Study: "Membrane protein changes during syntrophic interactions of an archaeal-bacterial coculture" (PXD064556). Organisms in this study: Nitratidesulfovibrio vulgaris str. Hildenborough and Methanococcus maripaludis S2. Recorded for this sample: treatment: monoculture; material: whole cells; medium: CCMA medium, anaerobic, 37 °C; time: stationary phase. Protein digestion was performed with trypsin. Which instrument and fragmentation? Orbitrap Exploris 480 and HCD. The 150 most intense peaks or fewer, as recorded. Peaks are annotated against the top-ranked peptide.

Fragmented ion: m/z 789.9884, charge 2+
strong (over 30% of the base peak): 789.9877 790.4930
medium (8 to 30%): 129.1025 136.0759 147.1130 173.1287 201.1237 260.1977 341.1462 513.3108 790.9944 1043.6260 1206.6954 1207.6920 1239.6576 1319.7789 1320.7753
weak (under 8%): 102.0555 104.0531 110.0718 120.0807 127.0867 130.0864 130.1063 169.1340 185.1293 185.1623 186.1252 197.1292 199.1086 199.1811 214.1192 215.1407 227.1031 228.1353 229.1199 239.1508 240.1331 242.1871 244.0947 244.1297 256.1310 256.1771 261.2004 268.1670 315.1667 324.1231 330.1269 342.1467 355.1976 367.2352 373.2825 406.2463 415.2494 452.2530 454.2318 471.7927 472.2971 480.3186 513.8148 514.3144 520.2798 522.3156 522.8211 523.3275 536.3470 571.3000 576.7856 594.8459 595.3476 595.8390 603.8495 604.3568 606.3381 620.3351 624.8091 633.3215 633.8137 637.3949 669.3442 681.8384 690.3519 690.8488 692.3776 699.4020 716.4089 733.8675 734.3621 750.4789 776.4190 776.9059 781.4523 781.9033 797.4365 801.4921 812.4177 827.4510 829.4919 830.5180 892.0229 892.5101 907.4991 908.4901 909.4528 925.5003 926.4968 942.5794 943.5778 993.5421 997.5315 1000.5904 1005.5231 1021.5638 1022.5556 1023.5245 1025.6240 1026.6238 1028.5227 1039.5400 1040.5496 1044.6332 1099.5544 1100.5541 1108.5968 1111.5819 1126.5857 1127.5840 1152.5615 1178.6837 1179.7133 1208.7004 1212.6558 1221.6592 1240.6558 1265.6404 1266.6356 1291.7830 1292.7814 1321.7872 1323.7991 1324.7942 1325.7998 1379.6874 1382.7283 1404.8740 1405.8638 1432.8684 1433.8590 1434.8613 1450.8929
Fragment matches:
mz,ion
147.1130,y1
260.1977,y2
373.2825,y3
536.3470,y4
637.3949,y5
750.4789,y6
1323.7991,y11
256.1771,b2
716.4089,b6
829.4919,b7
415.2494,b7(2+)
942.5794,b8
471.7927,b8(2+)
1043.6260,b9
522.3156,b9(2+)
1206.6954,b10
603.8495,b10(2+)
1319.7789,b11
1432.8684,b12
129.1025,y1-18
130.0864,y1-17
242.1871,y2-18
367.2352,y6-17(2+)
239.1508,b2-17
406.2463,b7-18(2+)
1025.6240,b9-18
513.3108,b9-18(2+)
594.8459,b10-18(2+)
1291.7830,a11
1404.8740,a12
789.9877,p(2+)
173.1287,int. LS-28
197.1292,int. LT-18
201.1237,int. LS
215.1407,int. LT
136.0759,immonium Y
130.1063,y1-18 iso1
261.2004,y2 iso1
472.2971,b8(2+) iso1
513.8148,b9-18(2+) iso1
514.3144,b9-18(2+) iso2
522.8211,b9(2+) iso1
523.3275,b9(2+) iso2
595.3476,b10-18(2+) iso1
604.3568,b10(2+) iso1
790.4930,p(2+) iso1
790.9944,p(2+) iso2
943.5778,b8 iso1
1026.6238,b9-18 iso1
1044.6332,b9 iso1
1207.6920,b10 iso1
1208.7004,b10 iso2
1292.7814,a11 iso1
1320.7753,b11 iso1
1321.7872,b11 iso2
1324.7942,y11 iso1
1325.7998,y11 iso2
Best match: VRPYLSILTYLLK
Chance of being right: 0.50
Other candidates: VRPYLSIITYLLK, probability 0.50
Neutral mass: 1577.962 Da